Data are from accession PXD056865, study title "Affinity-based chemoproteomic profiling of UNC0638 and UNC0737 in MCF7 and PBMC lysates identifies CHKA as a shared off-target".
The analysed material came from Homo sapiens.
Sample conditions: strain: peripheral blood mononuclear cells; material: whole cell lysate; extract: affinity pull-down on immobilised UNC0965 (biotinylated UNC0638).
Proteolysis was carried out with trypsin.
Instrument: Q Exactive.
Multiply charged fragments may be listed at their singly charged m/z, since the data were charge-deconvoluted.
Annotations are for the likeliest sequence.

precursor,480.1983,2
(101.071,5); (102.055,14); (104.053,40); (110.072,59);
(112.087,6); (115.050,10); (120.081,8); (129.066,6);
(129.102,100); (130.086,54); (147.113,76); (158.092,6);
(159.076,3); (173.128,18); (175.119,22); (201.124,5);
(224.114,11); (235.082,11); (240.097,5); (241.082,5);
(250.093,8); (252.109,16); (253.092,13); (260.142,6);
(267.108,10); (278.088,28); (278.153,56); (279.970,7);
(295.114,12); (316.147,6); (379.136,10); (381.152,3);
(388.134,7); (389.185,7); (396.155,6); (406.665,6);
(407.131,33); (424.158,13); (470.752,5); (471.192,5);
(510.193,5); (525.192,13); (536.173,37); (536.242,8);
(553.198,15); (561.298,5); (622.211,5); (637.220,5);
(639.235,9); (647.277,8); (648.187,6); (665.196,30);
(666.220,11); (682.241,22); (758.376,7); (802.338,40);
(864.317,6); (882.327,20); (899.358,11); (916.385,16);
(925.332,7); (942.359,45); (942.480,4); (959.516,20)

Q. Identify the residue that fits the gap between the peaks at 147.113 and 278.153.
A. Gap 131.040: methionine (M), residue mass 131.040.

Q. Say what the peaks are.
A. 147.11 y1 +K | 278.15 y2 +M | 536.24 y4 +EE | 802.34 y6 +HE | 295.11 b2 +(carb)-NH | 424.16 b3 +E | 553.20 b4 +E | 682.24 b5 +E | 129.10 y1-H2O | 130.09 y1-NH3 | 260.14 y2-H2O | 389.19 y3-H2O | 278.09 b2-NH3 | 407.13 b3-NH3 | 536.17 b4-NH3 | 471.19 prec-H2O²⁺ | 267.11 int. HE | 388.13 int. EEE | 525.19 int. HEEE | 102.06 immonium E | 104.05 immonium M | 110.07 immonium H

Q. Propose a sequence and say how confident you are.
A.
  (carb)-NHEEEMK - 0.90

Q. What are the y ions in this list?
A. y1, y2, y4 and y6.

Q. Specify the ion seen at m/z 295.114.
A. m/z 295.114 is assigned as b2, that is, the first 2 residues (NH), charge 1+.